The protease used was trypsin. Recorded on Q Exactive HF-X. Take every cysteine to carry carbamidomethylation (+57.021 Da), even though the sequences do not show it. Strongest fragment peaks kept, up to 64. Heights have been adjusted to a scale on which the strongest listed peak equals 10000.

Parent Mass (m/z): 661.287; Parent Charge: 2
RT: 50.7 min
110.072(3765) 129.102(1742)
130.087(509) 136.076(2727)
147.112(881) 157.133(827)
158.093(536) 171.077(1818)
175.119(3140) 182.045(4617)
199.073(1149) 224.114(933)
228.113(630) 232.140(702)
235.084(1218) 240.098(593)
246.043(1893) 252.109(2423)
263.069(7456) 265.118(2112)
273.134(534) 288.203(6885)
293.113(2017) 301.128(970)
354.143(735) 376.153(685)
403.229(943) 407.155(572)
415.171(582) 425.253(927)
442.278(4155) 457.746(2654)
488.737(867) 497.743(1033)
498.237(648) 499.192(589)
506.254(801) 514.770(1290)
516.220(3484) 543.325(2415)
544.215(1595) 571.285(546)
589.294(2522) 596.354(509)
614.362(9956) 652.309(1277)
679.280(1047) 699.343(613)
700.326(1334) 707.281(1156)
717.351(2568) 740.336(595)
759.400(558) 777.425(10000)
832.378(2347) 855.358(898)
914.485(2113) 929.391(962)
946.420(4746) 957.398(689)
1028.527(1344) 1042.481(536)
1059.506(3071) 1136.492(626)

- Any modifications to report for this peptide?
  Yes, this peptide has oxidation on M2.

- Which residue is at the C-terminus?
  Residue: arginine (R).

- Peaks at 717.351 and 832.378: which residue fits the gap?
  A difference of 115.027 is observed; it matches aspartate (D), residue mass 115.027.

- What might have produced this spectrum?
  1. DM(ox)INDQGEDIR	0.99

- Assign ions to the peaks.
  y1-NH3 158.093
y1 175.119
b2-CH4SO 199.073
b2 263.069
y2 288.203
b3 376.153
y3 403.229
y5-H2O 571.285
y5 589.294
y6-H2O 699.343
y6-NH3 700.326
y6 717.351
y7 832.378
y8-NH3 929.391
y8 946.420
y9-NH3 1042.481
y9 1059.506

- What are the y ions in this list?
  y1, y2, y3, y5, y6, y7, y8 and y9.

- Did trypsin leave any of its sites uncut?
  Count: 0.

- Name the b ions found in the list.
  b2 and b3.

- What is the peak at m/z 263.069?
  What appears at m/z 263.069 is b2, namely the first 2 residues (DM), charge 1+.